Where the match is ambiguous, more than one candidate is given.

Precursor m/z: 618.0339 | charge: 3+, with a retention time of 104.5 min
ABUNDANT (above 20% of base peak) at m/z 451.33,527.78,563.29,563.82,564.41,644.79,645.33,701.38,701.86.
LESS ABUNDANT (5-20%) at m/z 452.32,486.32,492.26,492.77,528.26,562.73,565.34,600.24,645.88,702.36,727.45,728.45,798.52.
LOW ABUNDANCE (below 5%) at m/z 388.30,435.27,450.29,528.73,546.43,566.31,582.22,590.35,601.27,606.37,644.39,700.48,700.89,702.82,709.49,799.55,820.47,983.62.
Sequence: (+304.21)-YGPVVYAAYLK(+304.21)
How sure: 99%
Chemical formula: C78[13C]14H140N14[15N]4O21
Calculated monoisotopic mass: 1851.0792 Da
Precursor mass error: +0.4 ppm
Intensity explained: 62%
Backbone bonds with an ion: 6 of 10
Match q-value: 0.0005
From protein: Regulator of G-protein signaling 13 (RGS13, O14921)
Residues: 43-53
Observed mass: 1851.080 Da
Residues the ladder does not order: Y1-V5
Peaks accounted for: 451.33 is y(1) | 564.41 is y(2) | 727.45 is y(3) | 798.52 is y(4) | 435.27 is y(5)^2 | 820.47 is b(5) | 983.62 is b(6) | 492.26 is b(6)^2 | 527.78 is b(7)^2 | 563.29 is b(8)^2 | 644.79 is b(9)^2 | 701.38 is b(10)^2 | 546.43 is y(2)-18 | 709.49 is y(3)-18 | 452.32 is y(1) iso1 | 565.34 is y(2) iso1 | 728.45 is y(3) iso1 | 799.55 is y(4) iso1

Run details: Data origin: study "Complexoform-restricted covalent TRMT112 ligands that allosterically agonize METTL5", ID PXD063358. The origin of the sample is Homo sapiens. Sample conditions: strain: Ramos; material: cells; extract: streptavidin enrichment of probe-labelled proteins (protein-directed ABPP); method: TMT multiplex, MS3, Orbitrap; multiplexed conditions: DMSO or competitors FWG-1A, FWG-1B, FWG-2A, FWG-2B (50 µM, 3 h) followed by alkyne probes FWG-3A, FWG-3B, FWG-4A, FWG-4B (10 µM, 1 h); fraction: 01. Proteins were cut into peptides with trypsin. The fragments were produced by CID. Fragment m/z values are accurate only to about 0.5.